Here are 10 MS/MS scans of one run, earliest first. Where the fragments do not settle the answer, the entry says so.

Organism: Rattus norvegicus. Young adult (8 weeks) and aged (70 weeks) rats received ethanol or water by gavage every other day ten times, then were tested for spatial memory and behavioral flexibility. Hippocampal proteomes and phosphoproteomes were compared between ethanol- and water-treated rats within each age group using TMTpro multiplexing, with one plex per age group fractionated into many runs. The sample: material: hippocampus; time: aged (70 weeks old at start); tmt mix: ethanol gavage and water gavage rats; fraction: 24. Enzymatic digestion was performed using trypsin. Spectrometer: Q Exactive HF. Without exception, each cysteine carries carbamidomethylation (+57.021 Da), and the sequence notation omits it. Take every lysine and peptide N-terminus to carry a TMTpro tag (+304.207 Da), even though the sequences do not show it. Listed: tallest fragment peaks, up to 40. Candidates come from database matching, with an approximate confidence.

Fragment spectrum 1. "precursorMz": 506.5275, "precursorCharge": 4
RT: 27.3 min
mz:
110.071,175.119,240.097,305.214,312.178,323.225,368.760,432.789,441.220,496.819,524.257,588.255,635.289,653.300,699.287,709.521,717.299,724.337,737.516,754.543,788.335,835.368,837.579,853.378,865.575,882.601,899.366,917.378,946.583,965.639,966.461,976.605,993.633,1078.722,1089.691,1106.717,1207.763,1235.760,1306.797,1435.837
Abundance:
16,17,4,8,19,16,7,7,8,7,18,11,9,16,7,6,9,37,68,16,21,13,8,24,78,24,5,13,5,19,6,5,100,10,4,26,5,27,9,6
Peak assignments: 110.071 imm H, 175.119 y1, 305.214 tag ion, 312.178 y2, 441.220 y3, 524.257 y4-CH4SO, 588.255 y4, 653.300 y5-CH4SO, 699.287 y5-H2O, 709.521 a1, 717.299 y5, 724.337 y6-CH4SO, 737.516 b1, 788.335 y6, 837.579 a2, 853.378 y7-CH4SO, 865.575 b2, 899.366 y7-H2O, 917.378 y7, 965.639 a3, 966.461 y8-CH4SO, 976.605 b3-NH3, 993.633 b3, 1078.722 a4, 1089.691 b4-NH3, 1106.717 b4, 1207.763 a5, 1235.760 b5, 1306.797 b6, 1435.837 b7
Call: KQQLEAEM[+15.9949]EHR
Reliability: very strong, 99%
Precursor mass error: -0.2 ppm | Source protein: Calmodulin-regulated spectrin-associated protein 2 (Camsap2, D4AEC2) | Taxon: Rattus norvegicus

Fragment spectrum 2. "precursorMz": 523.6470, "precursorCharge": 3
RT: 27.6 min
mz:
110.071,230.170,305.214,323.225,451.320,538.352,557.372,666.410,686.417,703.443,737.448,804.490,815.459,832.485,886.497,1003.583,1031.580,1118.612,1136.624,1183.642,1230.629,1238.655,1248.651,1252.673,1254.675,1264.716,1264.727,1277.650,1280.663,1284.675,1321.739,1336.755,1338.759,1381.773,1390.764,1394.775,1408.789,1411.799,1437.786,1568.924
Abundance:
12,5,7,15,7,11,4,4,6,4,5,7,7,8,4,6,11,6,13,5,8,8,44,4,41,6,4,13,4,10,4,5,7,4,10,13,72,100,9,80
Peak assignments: 305.214 tag ion, 451.320 y1, 538.352 y2, 557.372 b2-NH3, 666.410 y3, 686.417 b3-NH3, 703.443 b3, 737.448 y4, 804.490 a4, 815.459 b4-NH3, 832.485 b4, 886.497 b5-NH3, 1003.583 a6, 1031.580 b6, 1118.612 b7, 1568.924 precursor
Call: RLEEAQSK
Reliability: strong, 90%
Precursor mass error: +0.8 ppm | Source protein: 1-phosphatidylinositol 4,5-bisphosphate phosphodiesterase beta-1 (Plcb1, P10687) | Taxon: Rattus norvegicus

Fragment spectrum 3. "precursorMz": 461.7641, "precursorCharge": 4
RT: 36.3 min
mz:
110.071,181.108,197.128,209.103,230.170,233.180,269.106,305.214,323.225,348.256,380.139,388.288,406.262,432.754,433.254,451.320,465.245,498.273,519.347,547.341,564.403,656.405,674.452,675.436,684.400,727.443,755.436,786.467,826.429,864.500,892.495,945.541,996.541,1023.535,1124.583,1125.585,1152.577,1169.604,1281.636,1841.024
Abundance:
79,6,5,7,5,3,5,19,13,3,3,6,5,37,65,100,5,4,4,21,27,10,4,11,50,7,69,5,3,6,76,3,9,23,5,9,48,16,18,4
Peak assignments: 110.071 imm H, 181.108 int HA-CO, 209.103 int HA, 269.106 int HM, 305.214 tag ion, 406.262 a1, 451.320 y1, 465.245 b9+++, 519.347 a2, 547.341 b2, 564.403 y2, 656.405 a3, 674.452 y3-H2O, 675.436 y3-NH3, 684.400 b3, 727.443 a4, 755.436 b4, 864.500 a5, 892.495 b5, 1023.535 b6, 1124.583 a7, 1152.577 b7
Call: EIHAHMEQLK
Reliability: very strong, 99%
Precursor mass error: +0.1 ppm | Source protein: Spectrin repeat containing nuclear envelope protein 1 (Syne1, A0ABK0LEP2) | Taxon: Rattus norvegicus

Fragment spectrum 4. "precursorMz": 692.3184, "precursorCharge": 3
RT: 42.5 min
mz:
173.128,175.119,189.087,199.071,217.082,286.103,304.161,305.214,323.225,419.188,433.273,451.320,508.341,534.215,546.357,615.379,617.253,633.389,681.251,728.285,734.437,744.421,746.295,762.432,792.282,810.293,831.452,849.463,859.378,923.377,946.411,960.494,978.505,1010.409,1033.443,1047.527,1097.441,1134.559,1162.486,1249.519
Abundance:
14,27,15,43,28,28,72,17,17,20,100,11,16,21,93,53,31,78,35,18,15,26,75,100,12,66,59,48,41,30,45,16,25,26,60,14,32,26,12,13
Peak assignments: 175.119 y1, 189.087 int SE-CO, 199.071 int SE-H2O, 217.082 int SE, 304.161 y2, 305.214 tag ion, 419.188 y3, 433.273 b1, 534.215 y4, 546.357 b2, 615.379 b3-H2O, 617.253 y5-CH4SO, 633.389 b3, 681.251 y5, 734.437 a4, 744.421 b4-H2O, 746.295 y6-CH4SO, 762.432 b4, 792.282 y6-H2O, 810.293 y6, 831.452 b5-H2O, 849.463 b5, 859.378 y7-CH4SO, 923.377 y7, 946.411 y8-CH4SO, 960.494 b6-H2O, 978.505 b6, 1010.409 y8, 1033.443 y9-CH4SO, 1047.527 b7-H2O, 1097.441 y9, 1134.559 b8-H2O, 1162.486 y10-CH4SO, 1249.519 y11-CH4SO
Call: QLSESESSLEM[+15.9949]DDER
Reliability: very strong, 99%
Precursor mass error: +0.0 ppm

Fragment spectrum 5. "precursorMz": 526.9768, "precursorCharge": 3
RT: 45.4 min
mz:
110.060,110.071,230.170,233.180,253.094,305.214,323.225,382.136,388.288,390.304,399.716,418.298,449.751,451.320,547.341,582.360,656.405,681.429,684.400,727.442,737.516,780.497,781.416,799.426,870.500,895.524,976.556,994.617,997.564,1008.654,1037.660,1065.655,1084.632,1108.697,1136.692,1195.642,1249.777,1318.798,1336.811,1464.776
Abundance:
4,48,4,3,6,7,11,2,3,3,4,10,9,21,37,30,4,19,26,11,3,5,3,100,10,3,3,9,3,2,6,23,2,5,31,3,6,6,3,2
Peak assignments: 110.071 imm H, 253.094 int HD, 305.214 tag ion, 382.136 int EHD, 390.304 a1, 418.298 b1, 449.751 b5++, 451.320 y1, 547.341 b2, 582.360 y2, 656.405 a3, 681.429 y3, 684.400 b3, 780.497 y4, 781.416 b4-H2O, 799.426 b4, 895.524 y5, 997.564 b6
Call: IEHDVVMK
Reliability: very strong, 99%
Precursor mass error: -0.7 ppm

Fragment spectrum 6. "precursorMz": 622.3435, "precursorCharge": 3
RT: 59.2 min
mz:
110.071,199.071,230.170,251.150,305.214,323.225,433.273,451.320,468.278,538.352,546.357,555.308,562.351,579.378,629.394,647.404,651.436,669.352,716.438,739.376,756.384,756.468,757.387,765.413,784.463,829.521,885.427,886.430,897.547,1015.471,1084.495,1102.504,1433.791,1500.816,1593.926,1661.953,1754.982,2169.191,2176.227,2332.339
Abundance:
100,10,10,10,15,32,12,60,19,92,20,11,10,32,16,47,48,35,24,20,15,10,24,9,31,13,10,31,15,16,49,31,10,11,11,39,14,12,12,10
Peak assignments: 305.214 tag ion, 451.320 y1, 468.278 b1, 538.352 y2, 555.308 b2, 651.436 y3, 669.352 b3, 756.384 b4, 885.427 b5
Call: YSNSEESLLSK
Reliability: very strong, 99%
Precursor mass error: +0.6 ppm | Source protein: Phosphatidylinositol 4-kinase alpha (Pi4ka, O08662) | Taxon: Rattus norvegicus

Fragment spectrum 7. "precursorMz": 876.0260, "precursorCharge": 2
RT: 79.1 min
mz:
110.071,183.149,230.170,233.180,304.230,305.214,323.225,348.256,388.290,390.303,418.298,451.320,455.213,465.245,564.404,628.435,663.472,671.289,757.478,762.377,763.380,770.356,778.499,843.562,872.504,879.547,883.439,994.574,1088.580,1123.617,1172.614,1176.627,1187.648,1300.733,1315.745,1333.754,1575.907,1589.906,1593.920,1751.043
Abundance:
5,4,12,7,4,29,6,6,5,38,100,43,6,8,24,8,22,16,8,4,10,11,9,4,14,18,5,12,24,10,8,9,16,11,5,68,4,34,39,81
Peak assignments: 305.214 tag ion, 390.303 a1, 418.298 b1, 451.320 y1, 455.213 int PLED, 564.404 y2, 628.435 b3, 663.472 y3, 671.289 int PLEDTD, 757.478 b4, 778.499 y4, 872.504 b5, 879.547 y5, 994.574 y6, 1088.580 b7, 1123.617 y7, 1187.648 b8, 1300.733 b9, 1315.745 y9-H2O, 1333.754 y9, 1751.043 precursor
Call: LPLEDTDVIK
Reliability: very strong, 99%
Precursor mass error: +0.1 ppm

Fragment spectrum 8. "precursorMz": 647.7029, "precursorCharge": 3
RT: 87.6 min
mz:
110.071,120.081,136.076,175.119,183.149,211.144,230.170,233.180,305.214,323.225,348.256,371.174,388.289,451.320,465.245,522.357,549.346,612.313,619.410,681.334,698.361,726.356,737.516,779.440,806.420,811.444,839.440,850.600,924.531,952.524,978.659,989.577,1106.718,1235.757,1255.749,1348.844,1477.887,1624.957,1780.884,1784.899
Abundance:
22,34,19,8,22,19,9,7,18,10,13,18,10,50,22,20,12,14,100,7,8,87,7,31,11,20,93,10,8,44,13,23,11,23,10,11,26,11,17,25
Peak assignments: 120.081 imm F, 183.149 int LP-CO, 211.144 int LP, 305.214 tag ion, 371.174 int PLC, 451.320 y1, 465.245 b1, 522.357 y2, 612.313 b2, 619.410 y3, 698.361 a3, 726.356 b3, 779.440 y4, 811.444 a4, 839.440 b4, 924.531 a5, 952.524 b5, 989.577 y6
Call: CFNLLPLCPAK
Reliability: very strong, 99%
Precursor mass error: -0.2 ppm | Source protein: Apoptosis-associated tyrosine kinase (Aatk, A0ABK0M0C0) | Taxon: Rattus norvegicus

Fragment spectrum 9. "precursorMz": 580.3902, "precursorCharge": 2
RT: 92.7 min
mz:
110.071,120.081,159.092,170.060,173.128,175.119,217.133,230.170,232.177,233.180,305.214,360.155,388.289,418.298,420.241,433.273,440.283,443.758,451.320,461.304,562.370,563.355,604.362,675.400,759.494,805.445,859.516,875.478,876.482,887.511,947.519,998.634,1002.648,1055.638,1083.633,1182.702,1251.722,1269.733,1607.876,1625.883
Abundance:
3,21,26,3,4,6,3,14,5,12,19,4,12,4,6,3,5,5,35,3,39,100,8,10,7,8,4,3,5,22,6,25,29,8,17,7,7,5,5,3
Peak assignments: 175.119 y1, 305.214 tag ion, 418.298 b1, 759.494 b4
Call: LLVELIR
Reliability: weak, 60%

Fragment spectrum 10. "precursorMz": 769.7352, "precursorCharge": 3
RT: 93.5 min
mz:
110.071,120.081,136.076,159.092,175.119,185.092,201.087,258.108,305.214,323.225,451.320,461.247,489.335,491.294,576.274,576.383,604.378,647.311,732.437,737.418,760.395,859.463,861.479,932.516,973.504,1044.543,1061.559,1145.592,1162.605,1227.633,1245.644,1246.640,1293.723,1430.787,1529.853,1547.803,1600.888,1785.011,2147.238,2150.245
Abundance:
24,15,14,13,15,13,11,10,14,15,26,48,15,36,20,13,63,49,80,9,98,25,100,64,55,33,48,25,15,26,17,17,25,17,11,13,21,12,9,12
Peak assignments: 159.092 imm W, 175.119 y1, 201.087 int EA, 258.108 int QE, 305.214 tag ion, 461.247 y4, 491.294 b1, 576.274 y5, 576.383 a2, 604.378 b2, 647.311 y6, 732.437 b3, 760.395 y7, 859.463 y8, 861.479 b4, 932.516 b5, 973.504 y9, 1044.543 y10, 1061.559 b6, 1145.592 y11, 1162.605 b7, 1245.644 b8-H2O, 1246.640 y12, 1547.803 b11
Call: WLQEAETTANVLADASQR
Reliability: very strong, 99%
Precursor mass error: +0.5 ppm | Source protein: Utrophin (Utrn, G3V7L1) | Taxon: Rattus norvegicus